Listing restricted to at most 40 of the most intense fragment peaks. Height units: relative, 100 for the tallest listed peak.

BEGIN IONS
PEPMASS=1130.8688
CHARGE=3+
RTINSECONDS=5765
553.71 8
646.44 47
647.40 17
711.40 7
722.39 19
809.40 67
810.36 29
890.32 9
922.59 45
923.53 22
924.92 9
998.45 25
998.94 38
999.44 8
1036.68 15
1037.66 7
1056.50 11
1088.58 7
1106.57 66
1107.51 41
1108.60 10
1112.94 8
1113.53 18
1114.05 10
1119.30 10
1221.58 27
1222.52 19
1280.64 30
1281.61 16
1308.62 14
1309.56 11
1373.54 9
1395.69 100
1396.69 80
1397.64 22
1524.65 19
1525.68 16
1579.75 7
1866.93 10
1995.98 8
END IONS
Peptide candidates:
1. [TMTpro]-DLIYINDEDPSSSIESSDPSLSSSATSNR | 0.90
Mods: a TMTpro tag on the N-terminus
Formula: C134[13C]7H225N35[15N]2O59
Backbone bonds with an ion: 11 of 28
Organism: Homo sapiens
Measured neutral mass: 3389.585 Da
Residues the ladder does not order: D1-I3, Y4-I5, D7-E8, D9-S11, S12-I14, E15-S16, P19-L21, S23-R29
Fragment annotation: y11^2+ (553.71) | b3 (646.44) | b3 M+1 (647.40) | y7 (722.39) | y8 (809.40) | y8 M+1 (810.36) | b5 (922.59) | b5 M+1 (923.53) | b14-18^2+ (924.92) | y20^2+ or b15^2+ (998.45) | b6 (1036.68) | b6 M+1 (1037.66) | y11-18 (1088.58) | y11 (1106.57) | y11 M+1 (1107.51) | y12 (1221.58) | y12 M+1 (1222.52) | b8 (1280.64) | b8 M+1 (1281.61) | y13 (1308.62) | y13 M+1 (1309.56) | y26^2+ (1373.54) | y14 or b9 (1395.69) | y15 (1524.65) | y15 M+1 (1525.68) | b11 (1579.75) | b14 (1866.93)

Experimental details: Species of origin: Homo sapiens. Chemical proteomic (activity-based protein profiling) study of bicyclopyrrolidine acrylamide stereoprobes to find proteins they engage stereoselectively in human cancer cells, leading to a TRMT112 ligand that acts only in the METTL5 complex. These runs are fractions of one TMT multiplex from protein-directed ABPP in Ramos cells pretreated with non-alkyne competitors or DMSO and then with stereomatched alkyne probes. Conditions of this sample: strain: Ramos; material: cells; extract: streptavidin enrichment of probe-labelled proteins (protein-directed ABPP); method: TMT multiplex, MS3, Orbitrap; multiplexed conditions: DMSO or competitors FWG-1A, FWG-1B, FWG-2A, FWG-2B (50 µM, 3 h) followed by alkyne probes FWG-3A, FWG-3B, FWG-4A, FWG-4B (10 µM, 1 h); fraction: 04. Proteolytic enzyme: trypsin. Fragmented using CID. Fragment masses are of low resolution, good to about 0.5 m/z.